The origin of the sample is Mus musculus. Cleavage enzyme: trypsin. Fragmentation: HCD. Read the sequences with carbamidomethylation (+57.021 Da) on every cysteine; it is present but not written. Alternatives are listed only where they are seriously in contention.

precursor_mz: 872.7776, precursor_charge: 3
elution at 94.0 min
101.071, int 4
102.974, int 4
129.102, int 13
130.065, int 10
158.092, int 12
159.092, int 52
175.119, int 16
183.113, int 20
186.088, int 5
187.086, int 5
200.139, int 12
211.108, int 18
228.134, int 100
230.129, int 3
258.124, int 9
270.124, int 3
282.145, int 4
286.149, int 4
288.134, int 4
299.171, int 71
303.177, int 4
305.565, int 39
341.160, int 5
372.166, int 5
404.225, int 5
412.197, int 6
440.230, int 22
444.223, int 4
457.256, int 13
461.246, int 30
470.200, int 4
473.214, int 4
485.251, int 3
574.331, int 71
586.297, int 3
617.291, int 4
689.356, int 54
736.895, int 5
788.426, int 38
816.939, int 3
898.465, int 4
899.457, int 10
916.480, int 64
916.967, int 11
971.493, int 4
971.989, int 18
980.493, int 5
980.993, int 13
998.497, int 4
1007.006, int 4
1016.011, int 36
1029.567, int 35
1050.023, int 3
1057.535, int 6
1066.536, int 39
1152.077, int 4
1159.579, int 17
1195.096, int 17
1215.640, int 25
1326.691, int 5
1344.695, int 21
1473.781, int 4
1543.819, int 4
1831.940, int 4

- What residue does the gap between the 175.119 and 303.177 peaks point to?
  The gap amounts to 128.058; the matching residue is glutamine (Q) at residue mass 128.059.

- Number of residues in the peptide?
  Number of residues: 23.

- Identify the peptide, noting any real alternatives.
  INAWTAQSNSAKEWLQVDLGTQR (99%)

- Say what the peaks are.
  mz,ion
101.07,imm Q
158.09,y(1)-NH3
159.09,imm W
175.12,y(1)
186.09,int(NA)
200.14,a(2)
211.11,b(2)-NH3
228.13,b(2)
230.13,int(AW-CO)
258.12,int(AW)
270.12,int(WT-H2O)
282.15,b(3)-NH3
286.15,y(2)-NH3
288.13,int(WT)
299.17,b(3)
303.18,y(2)
372.17,int(NAW)
404.23,y(3)
444.22,y(4)-NH3
457.26,a(4)
461.25,y(4)
473.21,int(NAWT)
485.25,b(4)
574.33,y(5)
586.30,b(5)
689.36,y(6)
736.90,y(12)++
788.43,y(7)
898.47,y(8)-H2O
899.46,y(8)-NH3
916.48,y(8)
971.49,y(17)-H2O++
971.99,y(17)-NH3++
980.49,y(17)++
1007.01,y(18)-H2O++
1016.01,y(18)++
1029.57,y(9)
1057.54,y(19)-H2O++
1066.54,y(19)++
1159.58,y(20)++
1195.10,y(21)++
1215.64,y(10)
1326.69,y(11)-H2O
1344.70,y(11)
1543.82,y(13)
1831.94,y(16)

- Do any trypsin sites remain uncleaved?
  1; cleavage was missed after K12.

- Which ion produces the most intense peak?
  Ion b(2) is the peak at m/z 228.134: the first 2 residues (IN), charge 1+.

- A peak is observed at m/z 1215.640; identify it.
  What appears at m/z 1215.640 is y(10), namely the last 10 residues (WLQVDLGTQR), charge 1+.